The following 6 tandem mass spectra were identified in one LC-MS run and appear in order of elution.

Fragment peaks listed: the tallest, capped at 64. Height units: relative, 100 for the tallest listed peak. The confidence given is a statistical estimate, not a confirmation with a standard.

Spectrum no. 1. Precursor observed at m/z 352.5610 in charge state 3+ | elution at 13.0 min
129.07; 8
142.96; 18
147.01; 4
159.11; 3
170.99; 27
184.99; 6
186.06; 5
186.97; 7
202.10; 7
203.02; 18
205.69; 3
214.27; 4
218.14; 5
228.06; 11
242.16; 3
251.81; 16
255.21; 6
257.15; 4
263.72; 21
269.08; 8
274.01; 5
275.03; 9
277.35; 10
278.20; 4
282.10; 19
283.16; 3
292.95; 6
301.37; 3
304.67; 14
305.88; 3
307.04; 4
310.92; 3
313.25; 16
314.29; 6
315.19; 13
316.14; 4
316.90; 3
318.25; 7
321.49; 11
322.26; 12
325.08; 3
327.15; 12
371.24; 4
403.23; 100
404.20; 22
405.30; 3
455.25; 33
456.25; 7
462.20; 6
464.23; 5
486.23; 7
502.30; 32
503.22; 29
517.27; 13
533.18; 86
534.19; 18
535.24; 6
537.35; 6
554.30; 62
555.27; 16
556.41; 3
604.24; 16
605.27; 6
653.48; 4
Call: ARVQVVAGKK (confidence 99%)
Calculated mass: 1054.6611 Da
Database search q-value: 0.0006
Annotation:
129.07; 8 y1-H2O
142.96; 18 unknown
147.01; 4 y1
159.11; 3 unknown
170.99; 27 unknown
184.99; 6 unknown
186.06; 5 unknown
186.97; 7 unknown
202.10; 7 unknown
203.02; 18 unknown
205.69; 3 unknown
214.27; 4 unknown
218.14; 5 unknown
228.06; 11 b2 or b4(2+)
242.16; 3 unknown
251.81; 16 y5(2+)
255.21; 6 unknown
257.15; 4 y2-H2O
263.72; 21 unknown
269.08; 8 unknown
274.01; 5 unknown
275.03; 9 y2
277.35; 10 unknown
278.20; 4 unknown
282.10; 19 unknown
283.16; 3 unknown
292.95; 6 unknown
301.37; 3 unknown
304.67; 14 unknown
305.88; 3 unknown
307.04; 4 unknown
310.92; 3 unknown
313.25; 16 unknown
314.29; 6 unknown
315.19; 13 y3-NH3
316.14; 4 unknown
316.90; 3 unknown
318.25; 7 unknown
321.49; 11 unknown
322.26; 12 unknown
325.08; 3 unknown
327.15; 12 b3 or b6(2+)
371.24; 4 unknown
403.23; 100 y4
404.20; 22 y4 iso1
405.30; 3 unknown
455.25; 33 b4 or b9(2+)
456.25; 7 unknown
462.20; 6 unknown
464.23; 5 unknown
486.23; 7 unknown
502.30; 32 y5
503.22; 29 unknown
517.27; 13 unknown
533.18; 86 unknown
534.19; 18 unknown
535.24; 6 unknown
537.35; 6 unknown
554.30; 62 b5
555.27; 16 b5 iso1
556.41; 3 unknown
604.24; 16 unknown
605.27; 6 unknown
653.48; 4 b6

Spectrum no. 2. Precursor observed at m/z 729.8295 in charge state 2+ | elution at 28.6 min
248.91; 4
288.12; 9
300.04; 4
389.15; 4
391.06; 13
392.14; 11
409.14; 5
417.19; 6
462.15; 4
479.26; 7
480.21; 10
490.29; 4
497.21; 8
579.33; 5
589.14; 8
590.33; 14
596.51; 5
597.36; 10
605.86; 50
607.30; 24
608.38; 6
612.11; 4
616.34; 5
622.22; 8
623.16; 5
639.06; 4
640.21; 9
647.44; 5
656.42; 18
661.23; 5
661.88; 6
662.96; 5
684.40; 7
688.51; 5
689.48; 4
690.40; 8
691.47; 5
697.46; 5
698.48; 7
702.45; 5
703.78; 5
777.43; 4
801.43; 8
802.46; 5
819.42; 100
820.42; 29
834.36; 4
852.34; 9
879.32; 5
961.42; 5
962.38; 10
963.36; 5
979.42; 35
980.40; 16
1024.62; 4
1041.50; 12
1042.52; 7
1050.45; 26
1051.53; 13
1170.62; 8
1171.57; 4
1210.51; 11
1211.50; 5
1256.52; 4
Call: FTC[Carbamidomethyl]AC[Carbamidomethyl]PDQFKGK (confidence 99%)
Calculated mass: 1457.6432 Da
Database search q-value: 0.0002
Annotation:
248.91; 4 unknown
288.12; 9 unknown
300.04; 4 unknown
389.15; 4 unknown
391.06; 13 b3-H2O
392.14; 11 unknown
409.14; 5 b3
417.19; 6 unknown
462.15; 4 b4-H2O
479.26; 7 y4
480.21; 10 b4
490.29; 4 y8(2+)
497.21; 8 unknown
579.33; 5 unknown
589.14; 8 unknown
590.33; 14 y5-NH3
596.51; 5 unknown
597.36; 10 unknown
605.86; 50 y10(2+)
607.30; 24 y5
608.38; 6 y5 iso1
612.11; 4 unknown
616.34; 5 unknown
622.22; 8 b5-H2O
623.16; 5 unknown
639.06; 4 unknown
640.21; 9 b5
647.44; 5 unknown
656.42; 18 y11(2+)
661.23; 5 unknown
661.88; 6 unknown
662.96; 5 unknown
684.40; 7 unknown
688.51; 5 unknown
689.48; 4 unknown
690.40; 8 unknown
691.47; 5 unknown
697.46; 5 unknown
698.48; 7 unknown
702.45; 5 unknown
703.78; 5 unknown
777.43; 4 unknown
801.43; 8 y7-H2O
802.46; 5 unknown
819.42; 100 y7
820.42; 29 y7 iso1
834.36; 4 b7-H2O
852.34; 9 b7
879.32; 5 unknown
961.42; 5 y8-H2O
962.38; 10 b8-H2O or y8-NH3
963.36; 5 unknown
979.42; 35 y8
980.40; 16 unknown
1024.62; 4 unknown
1041.50; 12 unknown
1042.52; 7 unknown
1050.45; 26 y9
1051.53; 13 y9 iso1
1170.62; 8 unknown
1171.57; 4 unknown
1210.51; 11 y10
1211.50; 5 y10 iso1
1256.52; 4 unknown

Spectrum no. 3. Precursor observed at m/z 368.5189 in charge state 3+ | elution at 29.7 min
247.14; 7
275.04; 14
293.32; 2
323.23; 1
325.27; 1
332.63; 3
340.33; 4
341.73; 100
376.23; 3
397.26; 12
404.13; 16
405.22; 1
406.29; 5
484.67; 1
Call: EYEPYFKK (confidence 90%)
Calculated mass: 1102.5335 Da
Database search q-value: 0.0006
Annotation:
247.14; 7 unknown
275.04; 14 y2 or b2-H2O
293.32; 2 unknown
323.23; 1 unknown
325.27; 1 unknown
332.63; 3 unknown
340.33; 4 unknown
341.73; 100 y5(2+) or b5(2+)
376.23; 3 unknown
397.26; 12 y6-H2O(2+)
404.13; 16 b3-H2O or y3-H2O
405.22; 1 unknown
406.29; 5 unknown
484.67; 1 unknown

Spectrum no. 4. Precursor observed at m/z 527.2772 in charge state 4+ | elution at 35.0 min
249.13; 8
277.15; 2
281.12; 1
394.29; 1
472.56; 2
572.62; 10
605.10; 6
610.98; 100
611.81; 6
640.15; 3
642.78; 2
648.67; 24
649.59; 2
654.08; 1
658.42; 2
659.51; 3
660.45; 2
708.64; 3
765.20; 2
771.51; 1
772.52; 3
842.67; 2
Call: YLDWIHGHIRDKEAPQK (confidence 99%)
Calculated mass: 2105.0807 Da
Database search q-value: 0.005
Annotation:
249.13; 8 a2
277.15; 2 b2
281.12; 1 unknown
394.29; 1 unknown
472.56; 2 unknown
572.62; 10 y14(3+)
605.10; 6 unknown
610.98; 100 y15(3+)
611.81; 6 unknown
640.15; 3 y11(2+)
642.78; 2 unknown
648.67; 24 y16(3+)
649.59; 2 unknown
654.08; 1 unknown
658.42; 2 unknown
659.51; 3 unknown
660.45; 2 unknown
708.64; 3 y12(2+)
765.20; 2 y13(2+)
771.51; 1 unknown
772.52; 3 unknown
842.67; 2 unknown

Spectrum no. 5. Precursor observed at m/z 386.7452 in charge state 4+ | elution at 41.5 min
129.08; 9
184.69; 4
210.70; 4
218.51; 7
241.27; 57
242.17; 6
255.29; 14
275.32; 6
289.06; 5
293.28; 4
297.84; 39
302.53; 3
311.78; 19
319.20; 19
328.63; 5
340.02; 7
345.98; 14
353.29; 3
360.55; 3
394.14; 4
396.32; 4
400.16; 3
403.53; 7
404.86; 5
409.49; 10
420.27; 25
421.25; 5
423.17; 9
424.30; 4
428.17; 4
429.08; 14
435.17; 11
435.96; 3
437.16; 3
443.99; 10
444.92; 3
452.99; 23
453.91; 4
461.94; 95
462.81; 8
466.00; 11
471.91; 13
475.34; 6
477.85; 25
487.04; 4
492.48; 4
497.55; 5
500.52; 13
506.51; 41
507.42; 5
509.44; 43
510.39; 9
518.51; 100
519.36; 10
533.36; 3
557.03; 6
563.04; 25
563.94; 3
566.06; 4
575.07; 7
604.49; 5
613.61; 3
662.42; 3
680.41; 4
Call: LKGPLLNKFLTTAK (confidence 99%)
Calculated mass: 1542.9497 Da
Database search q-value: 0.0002
Annotation:
129.08; 9 y1-H2O
184.69; 4 unknown
210.70; 4 unknown
218.51; 7 unknown
241.27; 57 unknown
242.17; 6 unknown
255.29; 14 b5(2+)
275.32; 6 unknown
289.06; 5 unknown
293.28; 4 unknown
297.84; 39 unknown
302.53; 3 unknown
311.78; 19 b6(2+)
319.20; 19 y3
328.63; 5 unknown
340.02; 7 unknown
345.98; 14 y9(3+)
353.29; 3 unknown
360.55; 3 unknown
394.14; 4 unknown
396.32; 4 b4
400.16; 3 unknown
403.53; 7 unknown
404.86; 5 y7(2+)
409.49; 10 b11(3+)
420.27; 25 y4
421.25; 5 y4 iso1
423.17; 9 unknown
424.30; 4 unknown
428.17; 4 unknown
429.08; 14 unknown
435.17; 11 y12(3+)
435.96; 3 unknown
437.16; 3 unknown
443.99; 10 unknown
444.92; 3 unknown
452.99; 23 y8-H2O(2+)
453.91; 4 unknown
461.94; 95 y8(2+)
462.81; 8 unknown
466.00; 11 unknown
471.91; 13 unknown
475.34; 6 unknown
477.85; 25 y13(3+)
487.04; 4 unknown
492.48; 4 unknown
497.55; 5 unknown
500.52; 13 unknown
506.51; 41 b9(2+)
507.42; 5 unknown
509.44; 43 b5
510.39; 9 b5 iso1
518.51; 100 y9(2+)
519.36; 10 unknown
533.36; 3 y5
557.03; 6 unknown
563.04; 25 b10(2+)
563.94; 3 unknown
566.06; 4 unknown
575.07; 7 y10(2+)
604.49; 5 unknown
613.61; 3 unknown
662.42; 3 y6-H2O
680.41; 4 y6

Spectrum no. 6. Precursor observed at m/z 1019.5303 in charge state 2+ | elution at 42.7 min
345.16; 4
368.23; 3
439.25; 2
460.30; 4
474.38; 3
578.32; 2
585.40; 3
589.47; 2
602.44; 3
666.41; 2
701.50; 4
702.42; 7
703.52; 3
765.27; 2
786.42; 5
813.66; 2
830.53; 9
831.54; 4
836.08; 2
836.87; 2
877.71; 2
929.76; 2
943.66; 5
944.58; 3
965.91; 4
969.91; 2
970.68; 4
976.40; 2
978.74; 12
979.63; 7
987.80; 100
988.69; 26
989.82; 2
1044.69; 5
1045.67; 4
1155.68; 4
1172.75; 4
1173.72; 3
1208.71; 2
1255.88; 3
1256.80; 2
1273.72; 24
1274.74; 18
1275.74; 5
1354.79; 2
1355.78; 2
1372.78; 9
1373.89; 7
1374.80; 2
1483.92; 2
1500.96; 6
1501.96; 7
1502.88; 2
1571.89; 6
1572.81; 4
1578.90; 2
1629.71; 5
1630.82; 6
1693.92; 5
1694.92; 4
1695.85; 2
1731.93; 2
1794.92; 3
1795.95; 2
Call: YGM[Oxidation]VAQVTQTLKLEDTPK (confidence 99%)
Calculated mass: 2037.0452 Da
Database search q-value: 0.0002
Annotation:
345.16; 4 y3
368.23; 3 b3
439.25; 2 a4
460.30; 4 y4
474.38; 3 unknown
578.32; 2 unknown
585.40; 3 unknown
589.47; 2 y5
602.44; 3 unknown
666.41; 2 b6
701.50; 4 unknown
702.42; 7 y6
703.52; 3 y6 iso1
765.27; 2 b7
786.42; 5 unknown
813.66; 2 unknown
830.53; 9 y7
831.54; 4 y7 iso1
836.08; 2 unknown
836.87; 2 unknown
877.71; 2 unknown
929.76; 2 unknown
943.66; 5 y8
944.58; 3 y8 iso1
965.91; 4 unknown
969.91; 2 unknown
970.68; 4 unknown
976.40; 2 unknown
978.74; 12 unknown
979.63; 7 unknown
987.80; 100 unknown
988.69; 26 unknown
989.82; 2 unknown
1044.69; 5 y9
1045.67; 4 unknown
1155.68; 4 y10-NH3
1172.75; 4 y10
1173.72; 3 y10 iso1
1208.71; 2 b11
1255.88; 3 y11-H2O
1256.80; 2 unknown
1273.72; 24 y11
1274.74; 18 y11 iso1
1275.74; 5 unknown
1354.79; 2 y12-H2O
1355.78; 2 unknown
1372.78; 9 y12
1373.89; 7 y12 iso1
1374.80; 2 unknown
1483.92; 2 y13-NH3
1500.96; 6 y13
1501.96; 7 unknown
1502.88; 2 unknown
1571.89; 6 y14
1572.81; 4 y14 iso1
1578.90; 2 b14
1629.71; 5 unknown
1630.82; 6 unknown
1693.92; 5 b15
1694.92; 4 b15 iso1
1695.85; 2 unknown
1731.93; 2 unknown
1794.92; 3 b16
1795.95; 2 b16 iso1

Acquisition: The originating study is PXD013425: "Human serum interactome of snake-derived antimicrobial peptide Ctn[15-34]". Origin (species): Homo sapiens. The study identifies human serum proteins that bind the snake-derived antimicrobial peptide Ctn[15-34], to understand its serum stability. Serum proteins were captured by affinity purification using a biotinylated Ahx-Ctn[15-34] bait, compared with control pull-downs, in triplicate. The peptides come from proteins digested with trypsin. Note that the data were acquired on LTQ Orbitrap Velos with CID fragmentation. Fragment masses are of low resolution, good to about 0.5 m/z.